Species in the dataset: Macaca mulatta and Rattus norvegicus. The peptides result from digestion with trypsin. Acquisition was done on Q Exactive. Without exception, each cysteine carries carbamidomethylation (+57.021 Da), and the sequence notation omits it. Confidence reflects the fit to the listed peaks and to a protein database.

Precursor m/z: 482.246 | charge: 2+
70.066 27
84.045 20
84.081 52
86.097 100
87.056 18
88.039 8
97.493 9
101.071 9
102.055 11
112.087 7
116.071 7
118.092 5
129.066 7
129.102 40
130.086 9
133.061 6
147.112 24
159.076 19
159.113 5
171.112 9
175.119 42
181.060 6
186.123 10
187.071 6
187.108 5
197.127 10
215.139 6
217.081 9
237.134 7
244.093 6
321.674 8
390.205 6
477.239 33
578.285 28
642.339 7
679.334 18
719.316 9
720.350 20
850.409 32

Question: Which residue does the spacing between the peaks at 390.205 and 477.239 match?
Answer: Delta = 87.034; match: serine (S) (residue mass 87.032).

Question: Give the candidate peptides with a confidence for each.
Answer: IGNTTSSQR
Certainty: near certain

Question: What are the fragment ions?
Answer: Q-NH3 immonium (84.05) | L/I immonium (86.10) | N immonium (87.06) | Q immonium (101.07) | R-NH3 immonium (112.09) | b2 (171.11) | y1 (175.12) | y3 (390.21) | y4 (477.24) | y5 (578.29) | y6 (679.33)

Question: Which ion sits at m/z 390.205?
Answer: At m/z 390.205 the ion is y3, which denotes the last 3 residues (SQR), charge 1+.

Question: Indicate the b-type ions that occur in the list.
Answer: b2.